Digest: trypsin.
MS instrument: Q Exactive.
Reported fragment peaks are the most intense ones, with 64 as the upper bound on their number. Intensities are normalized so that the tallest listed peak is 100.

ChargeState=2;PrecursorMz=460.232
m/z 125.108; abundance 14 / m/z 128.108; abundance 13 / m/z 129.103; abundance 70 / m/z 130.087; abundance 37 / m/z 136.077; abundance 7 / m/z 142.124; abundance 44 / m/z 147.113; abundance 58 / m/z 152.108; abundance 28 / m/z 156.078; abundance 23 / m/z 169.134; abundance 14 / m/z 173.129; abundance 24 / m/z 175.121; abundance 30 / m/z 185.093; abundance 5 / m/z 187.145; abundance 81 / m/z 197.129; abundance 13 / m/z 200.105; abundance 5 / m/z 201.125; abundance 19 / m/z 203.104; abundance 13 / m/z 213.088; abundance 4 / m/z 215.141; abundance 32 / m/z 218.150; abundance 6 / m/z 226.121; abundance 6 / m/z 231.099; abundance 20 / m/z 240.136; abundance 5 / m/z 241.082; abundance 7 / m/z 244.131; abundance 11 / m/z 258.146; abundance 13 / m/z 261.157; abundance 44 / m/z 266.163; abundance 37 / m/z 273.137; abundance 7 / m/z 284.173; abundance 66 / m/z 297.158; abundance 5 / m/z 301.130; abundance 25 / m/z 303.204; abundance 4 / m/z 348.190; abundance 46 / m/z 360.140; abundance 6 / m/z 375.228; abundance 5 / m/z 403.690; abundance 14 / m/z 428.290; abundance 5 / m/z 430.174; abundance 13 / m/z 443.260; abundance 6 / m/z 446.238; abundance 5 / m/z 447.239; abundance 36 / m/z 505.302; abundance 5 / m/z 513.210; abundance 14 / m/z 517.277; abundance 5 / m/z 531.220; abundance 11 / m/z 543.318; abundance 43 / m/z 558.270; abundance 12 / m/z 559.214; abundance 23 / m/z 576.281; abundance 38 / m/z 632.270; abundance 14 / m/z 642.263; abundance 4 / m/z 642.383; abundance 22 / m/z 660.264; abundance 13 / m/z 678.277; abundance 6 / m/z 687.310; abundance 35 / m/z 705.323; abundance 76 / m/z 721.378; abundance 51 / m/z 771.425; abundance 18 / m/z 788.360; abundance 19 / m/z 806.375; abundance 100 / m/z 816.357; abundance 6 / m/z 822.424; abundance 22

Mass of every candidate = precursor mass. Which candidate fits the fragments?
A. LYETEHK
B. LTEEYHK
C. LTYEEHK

Choose B, LTEEYHK.

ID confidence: 99%
Ion assignments: {"y6": 806.38, "a2": 187.15, "y5": 705.32, "y1-H2O": 129.10, "y2": 284.17, "y1": 147.11, "y4": 576.28, "y2-H2O": 266.16, "y1-NH3": 130.09, "y3": 447.24, "y5-H2O": 687.31, "b2": 215.14, "int. YH": 301.13, "int. EEYH": 559.21, "int. TE": 231.10, "y6-H2O": 788.36, "y6^2": 403.69, "int. TE-CO": 203.10, "b2-H2O": 197.13, "int. EYH": 430.17, "y4-H2O": 558.27, "int. YH-CO": 273.14, "imm. Y": 136.08, "int. TEE": 360.14, "int. TE-H2O": 213.09}